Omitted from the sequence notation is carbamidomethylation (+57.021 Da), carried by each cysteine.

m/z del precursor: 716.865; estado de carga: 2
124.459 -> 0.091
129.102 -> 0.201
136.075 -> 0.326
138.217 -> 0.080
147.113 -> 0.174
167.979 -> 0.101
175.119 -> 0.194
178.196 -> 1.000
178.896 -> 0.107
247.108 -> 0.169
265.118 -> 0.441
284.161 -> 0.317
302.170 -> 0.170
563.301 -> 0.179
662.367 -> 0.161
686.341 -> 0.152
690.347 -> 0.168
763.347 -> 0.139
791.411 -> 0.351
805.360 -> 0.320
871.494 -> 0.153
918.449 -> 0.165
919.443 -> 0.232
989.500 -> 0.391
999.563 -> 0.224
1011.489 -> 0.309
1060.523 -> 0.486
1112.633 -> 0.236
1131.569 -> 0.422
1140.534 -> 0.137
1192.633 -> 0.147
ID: TSLAAALDENKDGK
ID confidence: confident, 99%
Other contenders: -
PTMs: none; Chemical formula: C59H101N17O24; Explained intensity: 36%; Protein: Mitochondrial proton/calcium exchanger protein (LETM1, O95202); Species: Homo sapiens; Peptide ends: one end was not made by the enzyme; Residues whose order the peaks leave open: T1-L3, E9-G13
Annotated peaks:
129.102,y1-H2O
147.113,y1
284.161,b3-H2O
302.170,b3
690.347,y6
805.360,y7
918.449,y8
989.500,y9
1060.523,y10
1131.569,y11

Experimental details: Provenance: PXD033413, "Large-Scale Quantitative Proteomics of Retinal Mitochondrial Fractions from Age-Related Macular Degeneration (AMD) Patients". In terms of species, the sample is from Homo sapiens. Recorded for this sample: material: retinal pigment epithelium, organelle-enriched fraction; clinical group: early AMD (Minnesota Grading System stage 2). The digest was prepared with trypsin. Source instrument: Orbitrap Fusion Lumos.